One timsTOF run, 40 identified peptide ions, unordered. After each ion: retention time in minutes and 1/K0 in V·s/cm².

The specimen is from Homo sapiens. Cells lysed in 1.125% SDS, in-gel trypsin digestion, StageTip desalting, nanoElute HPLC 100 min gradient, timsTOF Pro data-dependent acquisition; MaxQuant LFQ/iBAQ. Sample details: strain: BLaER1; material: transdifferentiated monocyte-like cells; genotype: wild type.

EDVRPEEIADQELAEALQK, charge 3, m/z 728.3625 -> 1/K0 0.870, RT 75.5 min
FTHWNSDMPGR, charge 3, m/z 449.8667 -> 1/K0 0.766, RT 26.8 min
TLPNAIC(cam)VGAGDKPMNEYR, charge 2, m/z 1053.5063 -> 1/K0 1.270, RT 48.7 min
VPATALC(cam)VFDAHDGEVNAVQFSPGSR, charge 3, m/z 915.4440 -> 1/K0 0.977, RT 73.4 min
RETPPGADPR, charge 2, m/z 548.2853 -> 1/K0 0.880, RT 7.4 min
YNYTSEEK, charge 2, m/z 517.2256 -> 1/K0 0.851, RT 8.6 min
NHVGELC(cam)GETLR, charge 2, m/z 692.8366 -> 1/K0 0.973, RT 20.2 min
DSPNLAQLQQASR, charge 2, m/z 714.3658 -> 1/K0 0.957, RT 41.0 min
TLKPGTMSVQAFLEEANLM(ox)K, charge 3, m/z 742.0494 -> 1/K0 0.919, RT 79.2 min
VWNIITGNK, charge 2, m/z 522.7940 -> 1/K0 0.829, RT 50.8 min
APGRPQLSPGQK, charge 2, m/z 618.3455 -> 1/K0 0.940, RT 8.2 min
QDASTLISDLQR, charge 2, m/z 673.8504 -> 1/K0 0.965, RT 60.5 min
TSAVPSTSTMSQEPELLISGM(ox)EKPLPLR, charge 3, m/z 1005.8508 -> 1/K0 1.167, RT 75.1 min
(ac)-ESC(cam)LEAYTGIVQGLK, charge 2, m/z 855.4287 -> 1/K0 1.107, RT 80.4 min
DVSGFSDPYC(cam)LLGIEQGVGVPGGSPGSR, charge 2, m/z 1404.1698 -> 1/K0 1.360, RT 87.6 min
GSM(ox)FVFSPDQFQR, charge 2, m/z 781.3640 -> 1/K0 1.010, RT 67.2 min
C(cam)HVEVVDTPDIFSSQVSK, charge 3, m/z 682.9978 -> 1/K0 0.861, RT 61.5 min
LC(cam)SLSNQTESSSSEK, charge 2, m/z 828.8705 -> 1/K0 1.042, RT 12.0 min
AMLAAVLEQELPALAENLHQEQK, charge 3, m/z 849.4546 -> 1/K0 1.114, RT 89.1 min
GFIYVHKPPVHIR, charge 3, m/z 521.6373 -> 1/K0 0.836, RT 30.6 min
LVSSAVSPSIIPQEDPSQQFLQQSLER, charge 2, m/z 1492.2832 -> 1/K0 1.426, RT 82.7 min
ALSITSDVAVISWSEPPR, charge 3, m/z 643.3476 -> 1/K0 0.934, RT 66.2 min
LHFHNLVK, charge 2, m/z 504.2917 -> 1/K0 0.852, RT 14.5 min
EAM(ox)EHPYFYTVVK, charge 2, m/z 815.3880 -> 1/K0 1.059, RT 42.3 min
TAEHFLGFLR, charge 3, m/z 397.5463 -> 1/K0 0.753, RT 58.4 min
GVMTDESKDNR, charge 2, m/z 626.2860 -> 1/K0 0.913, RT 6.2 min
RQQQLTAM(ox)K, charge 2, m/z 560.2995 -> 1/K0 0.869, RT 2.8 min
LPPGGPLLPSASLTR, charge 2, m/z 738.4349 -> 1/K0 1.033, RT 66.1 min
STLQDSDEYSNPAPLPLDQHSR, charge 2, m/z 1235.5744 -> 1/K0 1.237, RT 50.0 min
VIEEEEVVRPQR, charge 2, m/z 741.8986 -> 1/K0 1.015, RT 21.9 min
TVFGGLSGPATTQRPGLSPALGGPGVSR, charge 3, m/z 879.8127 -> 1/K0 0.965, RT 66.2 min
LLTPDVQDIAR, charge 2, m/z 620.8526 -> 1/K0 0.925, RT 57.8 min
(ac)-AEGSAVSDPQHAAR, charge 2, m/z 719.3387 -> 1/K0 1.029, RT 14.7 min
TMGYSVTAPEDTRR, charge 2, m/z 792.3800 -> 1/K0 1.046, RT 23.7 min
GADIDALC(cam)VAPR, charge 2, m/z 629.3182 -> 1/K0 0.940, RT 48.3 min
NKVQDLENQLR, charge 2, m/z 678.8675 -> 1/K0 0.988, RT 55.7 min
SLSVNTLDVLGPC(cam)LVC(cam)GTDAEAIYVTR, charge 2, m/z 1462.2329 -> 1/K0 1.430, RT 88.3 min
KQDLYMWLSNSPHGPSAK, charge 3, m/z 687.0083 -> 1/K0 0.931, RT 52.8 min
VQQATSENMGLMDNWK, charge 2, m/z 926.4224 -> 1/K0 1.100, RT 57.4 min
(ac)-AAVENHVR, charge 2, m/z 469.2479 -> 1/K0 0.804, RT 7.1 min